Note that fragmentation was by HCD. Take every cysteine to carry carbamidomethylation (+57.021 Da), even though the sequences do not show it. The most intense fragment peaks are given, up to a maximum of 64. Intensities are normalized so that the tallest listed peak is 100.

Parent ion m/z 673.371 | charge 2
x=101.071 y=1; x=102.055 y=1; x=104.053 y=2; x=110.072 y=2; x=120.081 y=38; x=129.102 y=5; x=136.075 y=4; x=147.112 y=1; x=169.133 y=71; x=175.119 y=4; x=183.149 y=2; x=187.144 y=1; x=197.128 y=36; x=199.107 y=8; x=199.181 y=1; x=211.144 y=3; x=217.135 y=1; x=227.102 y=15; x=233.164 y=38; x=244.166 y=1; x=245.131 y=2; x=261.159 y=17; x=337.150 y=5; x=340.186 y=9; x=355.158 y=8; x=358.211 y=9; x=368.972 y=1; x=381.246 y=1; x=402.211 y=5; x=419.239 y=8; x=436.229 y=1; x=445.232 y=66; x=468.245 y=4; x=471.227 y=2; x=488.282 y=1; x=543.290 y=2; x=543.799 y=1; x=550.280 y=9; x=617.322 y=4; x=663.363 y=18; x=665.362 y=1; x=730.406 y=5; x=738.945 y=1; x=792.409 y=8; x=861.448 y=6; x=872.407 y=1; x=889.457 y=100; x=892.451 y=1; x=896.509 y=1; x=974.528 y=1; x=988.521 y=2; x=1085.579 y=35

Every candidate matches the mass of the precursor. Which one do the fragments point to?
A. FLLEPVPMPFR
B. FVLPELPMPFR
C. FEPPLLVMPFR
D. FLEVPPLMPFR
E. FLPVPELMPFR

E fits best. Matched b and y ions by option: 6 for A, 5 for B, 4 for C, 7 for D and 12 for E.

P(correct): 0.99
Annotated peaks: 889.457 = y7, 169.133 = int PV-CO, 445.232 = y7 2+, 233.164 = a2, 120.081 = imm(F), 197.128 = int PV, 1085.579 = y9, 663.363 = y5, 261.159 = b2, 227.102 = int PE, 550.280 = y4, 358.211 = b3, 340.186 = int PEL, 419.239 = y3, 792.409 = y6, 199.107 = int PE-CO, 402.211 = y3-NH3, 175.119 = y1, 211.144 = int LP, 245.131 = int LM, 988.521 = y8, 183.149 = int LP-CO, 104.053 = imm(M), 543.290 = y9 2+, 471.227 = int PELM, 217.135 = int LM-CO, 102.055 = imm(E), 665.362 = b6-H2O, 436.229 = y7-H2O 2+